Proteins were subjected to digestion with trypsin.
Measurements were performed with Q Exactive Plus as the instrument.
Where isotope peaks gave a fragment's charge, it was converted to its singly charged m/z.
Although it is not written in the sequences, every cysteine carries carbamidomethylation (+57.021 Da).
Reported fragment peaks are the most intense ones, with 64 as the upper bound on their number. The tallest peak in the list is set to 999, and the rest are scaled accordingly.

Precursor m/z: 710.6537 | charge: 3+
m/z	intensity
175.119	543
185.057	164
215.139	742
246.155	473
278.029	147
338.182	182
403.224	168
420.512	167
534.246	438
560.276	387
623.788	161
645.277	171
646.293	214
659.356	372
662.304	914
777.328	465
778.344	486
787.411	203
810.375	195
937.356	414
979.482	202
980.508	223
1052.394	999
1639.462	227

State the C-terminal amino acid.
Arginine, R.

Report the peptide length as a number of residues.
Peptide length = 17 residues.

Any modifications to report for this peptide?
Nope.

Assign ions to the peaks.
175.12,y1+
215.14,a2+
246.16,y2+
534.25,y4+
645.28,y5-NH3+
662.30,y5+
777.33,y6+
937.36,y7+
979.48,b8+
1052.39,y8+

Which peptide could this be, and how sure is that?
1) ELAIHTWQVDCDQCQAR (0.99)

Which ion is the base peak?
At m/z 1052.394: y8+, corresponding to the last 8 residues (DCDQCQAR), charge 1+.